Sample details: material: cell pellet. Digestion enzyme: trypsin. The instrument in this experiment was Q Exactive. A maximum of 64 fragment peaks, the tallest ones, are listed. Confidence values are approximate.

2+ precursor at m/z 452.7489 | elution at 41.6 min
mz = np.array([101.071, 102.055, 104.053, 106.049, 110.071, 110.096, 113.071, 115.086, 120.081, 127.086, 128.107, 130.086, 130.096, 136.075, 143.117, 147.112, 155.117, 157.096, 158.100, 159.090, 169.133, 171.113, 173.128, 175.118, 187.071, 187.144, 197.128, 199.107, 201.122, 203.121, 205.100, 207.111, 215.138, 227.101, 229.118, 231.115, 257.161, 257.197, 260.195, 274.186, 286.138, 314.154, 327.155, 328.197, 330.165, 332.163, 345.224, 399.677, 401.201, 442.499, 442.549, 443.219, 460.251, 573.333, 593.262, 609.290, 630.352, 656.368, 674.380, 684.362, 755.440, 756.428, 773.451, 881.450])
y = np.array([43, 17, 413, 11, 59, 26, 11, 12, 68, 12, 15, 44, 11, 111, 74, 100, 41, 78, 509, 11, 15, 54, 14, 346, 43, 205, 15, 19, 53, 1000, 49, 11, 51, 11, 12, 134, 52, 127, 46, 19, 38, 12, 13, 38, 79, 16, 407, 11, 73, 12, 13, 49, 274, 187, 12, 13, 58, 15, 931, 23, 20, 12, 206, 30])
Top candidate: MVTIDAVR - 0.99
Modifications: none
Molecular formula: C38H69N11O12S
Error: -1.7 ppm
Intensity explained: 75%
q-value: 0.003
Precursor neutral mass: 903.483 Da
Termini: one end was not made by the enzyme
Residues whose order the peaks leave open: none
Fragment ions:
y1: 175.12
y2: 274.19
y3: 345.22
y4: 460.25
y5: 573.33
y6: 674.38
y7: 773.45
b2: 231.12
b3: 332.16
y2-NH3: 257.16
y3-NH3: 328.20
y4-NH3: 443.22
y6-H2O: 656.37
y7-H2O: 755.44
y7-NH3: 756.43
b3-H2O: 314.15
a2: 203.12
int(AV-CO): 143.12
int(AV): 171.11
int(VT-CO): 173.13
int(DA): 187.07
int(TI-CO): 187.14
int(TI-H2O): 197.13
int(VT): 201.12
int(TI): 215.14
int(ID): 229.12
int(DAV): 286.14
int(TID): 330.17
int(TIDA): 401.20
imm. M: 104.05